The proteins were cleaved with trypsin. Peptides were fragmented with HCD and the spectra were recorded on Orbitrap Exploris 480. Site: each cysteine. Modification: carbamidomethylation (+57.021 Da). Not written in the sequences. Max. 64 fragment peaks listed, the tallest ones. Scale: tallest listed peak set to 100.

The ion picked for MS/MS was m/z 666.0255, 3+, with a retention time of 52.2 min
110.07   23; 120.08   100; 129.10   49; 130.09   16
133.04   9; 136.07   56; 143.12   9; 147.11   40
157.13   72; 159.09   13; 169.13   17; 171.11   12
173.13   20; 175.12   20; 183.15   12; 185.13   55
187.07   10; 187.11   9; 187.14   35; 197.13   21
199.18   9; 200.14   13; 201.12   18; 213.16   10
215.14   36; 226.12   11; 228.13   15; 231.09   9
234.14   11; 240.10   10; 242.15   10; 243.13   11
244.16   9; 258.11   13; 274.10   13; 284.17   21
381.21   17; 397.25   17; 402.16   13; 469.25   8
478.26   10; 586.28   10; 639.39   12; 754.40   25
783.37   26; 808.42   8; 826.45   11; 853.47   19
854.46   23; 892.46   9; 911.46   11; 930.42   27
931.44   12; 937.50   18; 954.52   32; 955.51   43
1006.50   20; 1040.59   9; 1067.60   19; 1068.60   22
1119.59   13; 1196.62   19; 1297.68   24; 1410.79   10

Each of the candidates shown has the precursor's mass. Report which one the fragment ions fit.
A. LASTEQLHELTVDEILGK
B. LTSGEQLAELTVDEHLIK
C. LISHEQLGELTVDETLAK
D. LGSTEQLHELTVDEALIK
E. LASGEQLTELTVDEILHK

Answer: E
b and y ions with a match: 2 for A, 8 for B, 1 for C, 3 for D and 12 for E.

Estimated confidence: very high
Explained peaks: 147.11: y1+, 284.17: y2+, 397.25: y3+, 639.39: y5+, 754.40: y6+, 853.47: y7+, 954.52: y8+, 1067.60: y9+, 1196.62: y10+, 1297.68: y11+, 1410.79: y12+, 185.13: b2+, 586.28: b6+, 129.10: y1-H2O+, 130.09: y1-NH3+, 937.50: y8-NH3+, 469.25: y8-NH3++, 783.37: b8-NH3+, 157.13: a2+, 244.16: a3+, 274.10: int. SGE, 402.16: int. SGEQ, 110.07: Imm-H, 1068.60: y9+ isotope